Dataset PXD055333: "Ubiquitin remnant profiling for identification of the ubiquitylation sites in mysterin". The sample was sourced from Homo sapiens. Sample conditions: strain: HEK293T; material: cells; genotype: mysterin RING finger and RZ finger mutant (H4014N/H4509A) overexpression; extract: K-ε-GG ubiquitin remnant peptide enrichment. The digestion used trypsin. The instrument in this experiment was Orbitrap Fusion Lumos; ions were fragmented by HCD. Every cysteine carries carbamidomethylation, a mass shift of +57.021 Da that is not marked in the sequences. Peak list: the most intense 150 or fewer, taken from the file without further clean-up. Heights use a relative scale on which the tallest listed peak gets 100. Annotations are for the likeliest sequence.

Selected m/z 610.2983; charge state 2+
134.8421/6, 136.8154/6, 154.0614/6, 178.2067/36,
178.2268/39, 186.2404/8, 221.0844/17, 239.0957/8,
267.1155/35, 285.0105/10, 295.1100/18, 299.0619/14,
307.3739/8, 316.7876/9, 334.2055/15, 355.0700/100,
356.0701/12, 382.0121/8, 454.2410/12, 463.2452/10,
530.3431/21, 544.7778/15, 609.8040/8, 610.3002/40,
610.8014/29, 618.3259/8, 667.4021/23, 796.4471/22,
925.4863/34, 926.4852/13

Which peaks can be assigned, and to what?
a2 at 267.1155 | b2 at 295.1100 | y4++ at 334.2055 | y6-H2O++ at 454.2410 | y6++ at 463.2452 | y3 at 530.3431 | y7++ at 544.7778 | parent++ at 610.3002 | parent++ iso1 at 610.8014 | y4 at 667.4021 | y5 at 796.4471 | y6 at 925.4863 | y6 iso1 at 926.4852

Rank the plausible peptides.
MYEEHLK[GG]R (99%)

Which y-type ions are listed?
y3, y4, y5, y6 and y7.

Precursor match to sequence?
The m/z calculates to 610.2980, so the error is +0.4 ppm.

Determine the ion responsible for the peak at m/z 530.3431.
Peak m/z 530.3431 -> y3: the last 3 residues (LKR), charge 1+.